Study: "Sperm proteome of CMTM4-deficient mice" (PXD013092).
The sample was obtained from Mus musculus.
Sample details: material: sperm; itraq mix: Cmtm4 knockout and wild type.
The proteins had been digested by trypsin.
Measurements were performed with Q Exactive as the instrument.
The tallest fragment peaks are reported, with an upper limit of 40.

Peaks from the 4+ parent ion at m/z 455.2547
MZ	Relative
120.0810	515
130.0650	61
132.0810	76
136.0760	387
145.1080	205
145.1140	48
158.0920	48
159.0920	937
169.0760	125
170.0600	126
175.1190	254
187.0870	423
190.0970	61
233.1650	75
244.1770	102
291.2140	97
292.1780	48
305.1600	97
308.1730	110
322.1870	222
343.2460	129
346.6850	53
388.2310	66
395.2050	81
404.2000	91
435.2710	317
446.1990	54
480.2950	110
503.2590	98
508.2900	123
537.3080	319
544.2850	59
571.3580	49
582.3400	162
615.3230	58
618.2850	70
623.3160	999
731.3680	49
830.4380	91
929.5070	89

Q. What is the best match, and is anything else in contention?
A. [iTRAQ4plex]-VVLDDK[iTRAQ4plex]DYFLFR, 0.99

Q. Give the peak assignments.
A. imm. F (120.0810), imm. Y (136.0760), whole tag (145.1080), y1-NH3 (158.0920), y1 (175.1190), b1 (244.1770), y2-NH3 (305.1600), y2 (322.1870), b2 (343.2460), y3 (435.2710), internal DDK[iTRAQ4plex] (503.2590), b7++ (537.3080), b4 (571.3580), y4 (582.3400), y8-H2O++ (615.3230), internal DDK[iTRAQ4plex]D (618.2850)

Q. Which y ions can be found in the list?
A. y1, y2, y3 and y4.

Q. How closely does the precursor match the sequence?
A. The mass error is -3.9 ppm, as the calculated m/z is 455.2565.